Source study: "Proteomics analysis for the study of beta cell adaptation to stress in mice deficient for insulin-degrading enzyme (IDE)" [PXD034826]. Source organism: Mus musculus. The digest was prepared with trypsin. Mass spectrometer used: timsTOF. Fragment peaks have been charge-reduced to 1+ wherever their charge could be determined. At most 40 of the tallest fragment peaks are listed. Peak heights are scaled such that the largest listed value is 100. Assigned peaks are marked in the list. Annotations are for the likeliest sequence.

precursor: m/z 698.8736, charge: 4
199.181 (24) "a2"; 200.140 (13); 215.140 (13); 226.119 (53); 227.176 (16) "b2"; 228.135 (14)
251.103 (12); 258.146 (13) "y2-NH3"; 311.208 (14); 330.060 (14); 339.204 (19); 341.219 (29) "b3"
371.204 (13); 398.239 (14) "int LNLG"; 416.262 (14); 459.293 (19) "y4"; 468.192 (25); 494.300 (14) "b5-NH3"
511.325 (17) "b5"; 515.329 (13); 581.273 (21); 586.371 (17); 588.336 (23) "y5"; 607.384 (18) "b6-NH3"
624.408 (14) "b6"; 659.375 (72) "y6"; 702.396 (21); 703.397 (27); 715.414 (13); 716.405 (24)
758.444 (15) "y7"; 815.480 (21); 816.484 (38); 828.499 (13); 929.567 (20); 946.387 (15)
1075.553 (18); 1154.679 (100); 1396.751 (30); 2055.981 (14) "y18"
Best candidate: LLNLGLITESQAH[+57.0215]TLEDEVAEALQK
Conf.: 0.20
Alternative assignments: LLNLGLITESQAHTLED[+57.0215]EVAEALQK 0.05; anything else 0.75
These differ only in where the modification sits.
Neutral mass: 2791.465 Da